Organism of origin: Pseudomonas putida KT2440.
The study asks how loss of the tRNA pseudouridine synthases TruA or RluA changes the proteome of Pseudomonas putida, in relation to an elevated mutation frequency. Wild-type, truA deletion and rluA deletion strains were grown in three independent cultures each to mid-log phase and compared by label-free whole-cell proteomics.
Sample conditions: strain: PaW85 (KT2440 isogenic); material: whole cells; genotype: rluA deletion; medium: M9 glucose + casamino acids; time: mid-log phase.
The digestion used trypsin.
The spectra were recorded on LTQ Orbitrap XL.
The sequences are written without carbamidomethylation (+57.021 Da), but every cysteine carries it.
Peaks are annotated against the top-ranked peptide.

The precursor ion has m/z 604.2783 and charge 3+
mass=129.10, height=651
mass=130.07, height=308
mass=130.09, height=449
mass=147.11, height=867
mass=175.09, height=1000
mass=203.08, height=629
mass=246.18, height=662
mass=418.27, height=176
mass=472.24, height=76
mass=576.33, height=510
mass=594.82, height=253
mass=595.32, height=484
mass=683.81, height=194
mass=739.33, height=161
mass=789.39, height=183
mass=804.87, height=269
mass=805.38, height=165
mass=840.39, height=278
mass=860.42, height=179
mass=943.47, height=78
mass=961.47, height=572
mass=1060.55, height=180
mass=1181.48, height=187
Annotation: {"129.10": "y1-H2O", "130.09": "y1-NH3", "147.11": "y1", "175.09": "a2", "203.08": "b2", "246.18": "y2", "418.27": "y4", "576.33": "y6", "683.81": "y13++", "739.33": "y14-H2O++", "804.87": "y15++", "840.39": "y16++"}
Matches: {"MALEGKDDN(deam)EMGTTAVK": 0.90}
Modifications: deamidation on N9 | Elemental formula: C73H123N19O30S2 | Theoretical neutral mass: 1809.8125 Da | Mass error: +0.3 ppm | Bond coverage: 7 of 16 | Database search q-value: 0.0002 | Measured neutral mass: 1809.813 Da